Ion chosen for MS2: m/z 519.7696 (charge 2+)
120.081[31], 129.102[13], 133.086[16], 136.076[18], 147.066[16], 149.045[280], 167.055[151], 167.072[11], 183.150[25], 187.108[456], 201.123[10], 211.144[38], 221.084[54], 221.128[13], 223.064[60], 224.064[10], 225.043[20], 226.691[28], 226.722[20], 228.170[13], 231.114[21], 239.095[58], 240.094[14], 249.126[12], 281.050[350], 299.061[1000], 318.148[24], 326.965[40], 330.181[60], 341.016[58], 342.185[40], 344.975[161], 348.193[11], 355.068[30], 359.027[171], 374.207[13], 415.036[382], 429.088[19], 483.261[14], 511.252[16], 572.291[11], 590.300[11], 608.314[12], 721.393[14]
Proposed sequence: FTVYPIMPA
Certainty: very high, 99%
Monoisotopic mass: 1037.5256 Da
Taxon: Homo sapiens
Termini: one end was not made by the enzyme
Assignments: y2 (187.11) | y3 (318.15) | b2 (249.13) | b3 (348.19) | b4 (511.25) | b5 (608.31) | b6 (721.39) | b2-H2O (231.11) | b3-H2O (330.18) | b5-H2O (590.30) | a2 (221.13) | a4 (483.26) | imm(F) (120.08) | imm(Y) (136.08)

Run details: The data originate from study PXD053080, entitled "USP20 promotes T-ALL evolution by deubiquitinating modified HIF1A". The origin of the sample is Homo sapiens. Sample conditions: material: cell lysate immunoprecipitate; genotype: USP20-Flag overexpression; treatment: anti-Flag (USP20-Flag) pull-down. Digestion: trypsin. Acquisition was done on Orbitrap Exploris 480. Where isotope peaks gave a fragment's charge, it was converted to its singly charged m/z.